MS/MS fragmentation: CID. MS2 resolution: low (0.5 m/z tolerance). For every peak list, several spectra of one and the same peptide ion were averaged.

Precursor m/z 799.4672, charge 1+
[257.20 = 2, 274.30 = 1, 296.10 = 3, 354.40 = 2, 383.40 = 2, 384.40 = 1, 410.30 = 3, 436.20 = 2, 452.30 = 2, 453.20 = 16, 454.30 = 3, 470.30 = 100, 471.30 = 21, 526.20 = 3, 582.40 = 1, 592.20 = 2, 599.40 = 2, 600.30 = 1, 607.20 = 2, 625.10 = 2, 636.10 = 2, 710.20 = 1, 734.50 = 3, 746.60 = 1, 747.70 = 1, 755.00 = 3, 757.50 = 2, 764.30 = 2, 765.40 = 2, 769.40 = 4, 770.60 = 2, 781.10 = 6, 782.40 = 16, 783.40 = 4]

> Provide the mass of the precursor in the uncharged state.
First m/z − 1.00728, then × 1: 798.460 Da.

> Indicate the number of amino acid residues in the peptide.
A total of 7 residues.

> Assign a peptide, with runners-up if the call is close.
SLEPVVR (98%)

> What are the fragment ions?
470.30: y4 | 453.20: y4-NH3 | 782.40: precursor-NH3 | 454.30: y4-NH3 iso1 | 471.30: y4 iso1

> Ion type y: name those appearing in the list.
y4.

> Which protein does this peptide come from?
Endoribonuclease YicC (yicC, P23839), residues 44 to 50.

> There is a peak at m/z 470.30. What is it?
Ion: y4. m/z: 470.30. Corresponds to the last 4 residues (PVVR), charge 1+.

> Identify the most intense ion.
The identity of the m/z 470.30 peak is y4: the last 4 residues (PVVR), charge 1+.